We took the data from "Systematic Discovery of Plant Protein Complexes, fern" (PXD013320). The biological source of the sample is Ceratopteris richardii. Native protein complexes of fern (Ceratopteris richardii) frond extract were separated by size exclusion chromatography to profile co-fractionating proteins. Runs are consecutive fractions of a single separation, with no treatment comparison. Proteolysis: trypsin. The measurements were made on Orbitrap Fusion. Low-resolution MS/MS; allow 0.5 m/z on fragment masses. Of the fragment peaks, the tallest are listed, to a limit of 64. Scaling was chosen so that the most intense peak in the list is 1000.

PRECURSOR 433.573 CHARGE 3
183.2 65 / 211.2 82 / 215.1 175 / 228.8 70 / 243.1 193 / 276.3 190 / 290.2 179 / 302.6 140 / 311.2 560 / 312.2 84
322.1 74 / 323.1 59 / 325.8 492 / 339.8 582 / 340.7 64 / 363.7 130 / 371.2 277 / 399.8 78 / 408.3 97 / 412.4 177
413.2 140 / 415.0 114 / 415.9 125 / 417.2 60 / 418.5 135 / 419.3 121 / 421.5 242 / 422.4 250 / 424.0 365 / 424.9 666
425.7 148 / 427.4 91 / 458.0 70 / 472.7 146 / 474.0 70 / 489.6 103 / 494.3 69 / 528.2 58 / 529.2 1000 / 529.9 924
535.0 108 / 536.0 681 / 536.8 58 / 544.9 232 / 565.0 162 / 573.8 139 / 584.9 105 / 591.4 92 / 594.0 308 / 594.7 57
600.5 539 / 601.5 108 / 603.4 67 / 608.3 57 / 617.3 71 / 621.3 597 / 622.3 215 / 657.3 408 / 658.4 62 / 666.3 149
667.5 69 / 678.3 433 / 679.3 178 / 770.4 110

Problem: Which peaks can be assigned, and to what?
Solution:
322.1  y2
621.3  y4
311.2  y4²⁺
458.0  y7²⁺
536.0  y8²⁺
600.5  y9²⁺
290.2  b5²⁺
678.3  b6
339.8  b6²⁺
489.6  b8²⁺
211.2  b2-H2O
622.3  y4 isotope
679.3  b6 isotope

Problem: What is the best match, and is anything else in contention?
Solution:
1. VERPPVWLM(ox)R	0.95

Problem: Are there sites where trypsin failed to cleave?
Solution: No, none.

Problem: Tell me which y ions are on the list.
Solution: y2, y4, y7, y8 and y9.

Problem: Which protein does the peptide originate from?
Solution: Uroporphyrinogen decarboxylase (KP509_16G044600, A0A8T2T431), residues 87 to 96.

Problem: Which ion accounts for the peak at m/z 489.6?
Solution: m/z 489.6, ion b8²⁺, the first 8 residues (VERPPVWL), charge 2+.